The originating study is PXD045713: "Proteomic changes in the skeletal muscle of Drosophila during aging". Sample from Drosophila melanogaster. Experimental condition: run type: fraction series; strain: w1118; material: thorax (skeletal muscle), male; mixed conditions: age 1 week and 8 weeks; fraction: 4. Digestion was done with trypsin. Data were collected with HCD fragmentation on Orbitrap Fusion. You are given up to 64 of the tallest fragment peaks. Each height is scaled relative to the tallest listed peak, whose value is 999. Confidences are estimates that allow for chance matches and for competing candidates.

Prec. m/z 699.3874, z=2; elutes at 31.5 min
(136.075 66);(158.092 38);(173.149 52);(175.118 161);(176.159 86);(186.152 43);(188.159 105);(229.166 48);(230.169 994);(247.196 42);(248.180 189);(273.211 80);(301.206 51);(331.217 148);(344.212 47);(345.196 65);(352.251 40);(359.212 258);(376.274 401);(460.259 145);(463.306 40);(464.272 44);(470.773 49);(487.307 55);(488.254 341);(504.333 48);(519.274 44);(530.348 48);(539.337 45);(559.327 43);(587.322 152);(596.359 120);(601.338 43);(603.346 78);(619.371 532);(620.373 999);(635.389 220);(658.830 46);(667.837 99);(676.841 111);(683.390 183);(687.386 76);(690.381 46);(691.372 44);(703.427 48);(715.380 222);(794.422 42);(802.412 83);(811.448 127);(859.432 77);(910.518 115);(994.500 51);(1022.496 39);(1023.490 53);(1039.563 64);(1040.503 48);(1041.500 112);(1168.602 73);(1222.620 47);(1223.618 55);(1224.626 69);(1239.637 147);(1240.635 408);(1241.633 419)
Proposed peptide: (+229.16)-EEVQSGYK(+229.16) (prob. 0.99)
Modifications: a TMT 6/10/11-plex tag on the N-terminus and a TMT 6/10/11-plex tag on K8; Calculated mass: 1396.7604 Da; Error: -0.1 ppm; Share of listed intensity explained: 43%; Cleavages seen: 7 of 7; Protein match: MICOS complex subunit (Mic26-27, Q9VEY5); Location: 77-84; Taxon: Drosophila melanogaster; Residues the ladder does not order: none
Marked peaks:
Imm-Y: 136.08
tag ion: 230.17
a_1: 331.22
b_1: 359.21
y_1: 376.27
a_2: 460.26
b_2: 488.25
y_2: 539.34
a_3: 559.33
b_3: 587.32
y_3: 596.36
y_4: 683.39
a_4: 687.39
precursor-H2O++: 690.38
b_4: 715.38
y_5-NH3: 794.42
b_5: 802.41
y_5: 811.45
b_6: 859.43
y_6: 910.52
a_7: 994.50
b_7: 1022.50
y_7: 1039.56